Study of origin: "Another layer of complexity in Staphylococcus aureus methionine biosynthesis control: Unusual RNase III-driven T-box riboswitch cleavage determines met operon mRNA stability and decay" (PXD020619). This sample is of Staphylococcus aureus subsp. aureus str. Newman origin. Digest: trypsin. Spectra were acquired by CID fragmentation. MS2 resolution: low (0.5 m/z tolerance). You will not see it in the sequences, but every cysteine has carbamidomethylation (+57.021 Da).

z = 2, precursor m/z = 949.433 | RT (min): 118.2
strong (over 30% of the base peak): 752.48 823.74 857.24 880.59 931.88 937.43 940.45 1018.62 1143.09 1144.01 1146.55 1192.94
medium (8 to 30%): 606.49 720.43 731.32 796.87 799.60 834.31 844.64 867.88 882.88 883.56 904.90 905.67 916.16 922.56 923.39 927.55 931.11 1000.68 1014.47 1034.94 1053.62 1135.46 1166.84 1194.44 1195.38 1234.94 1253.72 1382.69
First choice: [+26.0157]-EFNVECNVGAPMVSYR
Estimated confidence: 35%
Could also be: anything else 65%
Measured neutral mass: 1896.851 Da
Peak labels: y_6 at 752.48, b_8 at 1018.62, y_8 at 880.59, prec-H2O(2+) at 940.45, b_10 at 1146.55, y_11 at 1253.72, y_12 at 1382.69